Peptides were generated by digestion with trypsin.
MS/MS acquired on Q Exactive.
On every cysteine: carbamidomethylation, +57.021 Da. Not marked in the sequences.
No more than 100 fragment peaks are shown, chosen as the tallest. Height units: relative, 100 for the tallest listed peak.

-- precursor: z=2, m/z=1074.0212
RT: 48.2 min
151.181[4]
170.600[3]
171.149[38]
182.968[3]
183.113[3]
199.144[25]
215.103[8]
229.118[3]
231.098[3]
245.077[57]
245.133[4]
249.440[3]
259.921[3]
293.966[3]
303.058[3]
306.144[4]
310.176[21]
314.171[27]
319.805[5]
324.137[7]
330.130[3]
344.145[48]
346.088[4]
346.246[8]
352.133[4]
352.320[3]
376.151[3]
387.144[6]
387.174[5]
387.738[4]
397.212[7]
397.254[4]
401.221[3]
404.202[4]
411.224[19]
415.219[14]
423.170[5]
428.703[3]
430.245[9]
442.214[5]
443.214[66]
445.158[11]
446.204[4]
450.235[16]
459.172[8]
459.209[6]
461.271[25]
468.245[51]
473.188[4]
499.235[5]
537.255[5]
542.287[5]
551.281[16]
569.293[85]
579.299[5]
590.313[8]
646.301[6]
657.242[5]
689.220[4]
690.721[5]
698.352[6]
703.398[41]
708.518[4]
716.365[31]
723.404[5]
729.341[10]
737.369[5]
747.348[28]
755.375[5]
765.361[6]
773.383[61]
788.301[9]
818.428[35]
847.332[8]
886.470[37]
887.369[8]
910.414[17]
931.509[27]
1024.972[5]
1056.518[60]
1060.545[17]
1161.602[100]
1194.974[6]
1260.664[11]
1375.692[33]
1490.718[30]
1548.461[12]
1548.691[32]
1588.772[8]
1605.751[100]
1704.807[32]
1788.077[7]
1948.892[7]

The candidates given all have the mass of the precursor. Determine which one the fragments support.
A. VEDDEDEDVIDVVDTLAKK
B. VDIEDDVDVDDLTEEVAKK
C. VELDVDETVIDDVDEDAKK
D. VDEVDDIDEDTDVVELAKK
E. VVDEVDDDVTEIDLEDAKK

E: VVDEVDDDVTEIDLEDAKK. The b and y ions that match come to 4 for A, 4 for B, 4 for C, 5 for D and 19 for E.

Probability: 99%
Interpreted peaks: [(171.149, "a2"), (199.144, "b2"), (215.103, "internal VD"), (229.118, "internal EV"), (231.098, "internal TE"), (245.077, "internal DE"), (314.171, "b3"), (330.130, "internal VDD"), (344.145, "internal VDE"), (346.088, "internal DDD"), (346.246, "y3"), (415.219, "a4"), (443.214, "b4"), (445.158, "internal VDDD"), (459.172, "internal DEVD"), (459.209, "internal TEID"), (461.271, "y4"), (473.188, "internal DLED"), (542.287, "b5"), (590.313, "y5"), (703.398, "y6"), (818.428, "y7"), (887.369, "b8"), (931.509, "y8"), (1060.545, "y9"), (1161.602, "y10"), (1260.664, "y11"), (1375.692, "y12"), (1490.718, "y13"), (1605.751, "y14"), (1704.807, "y15"), (1948.892, "y17")]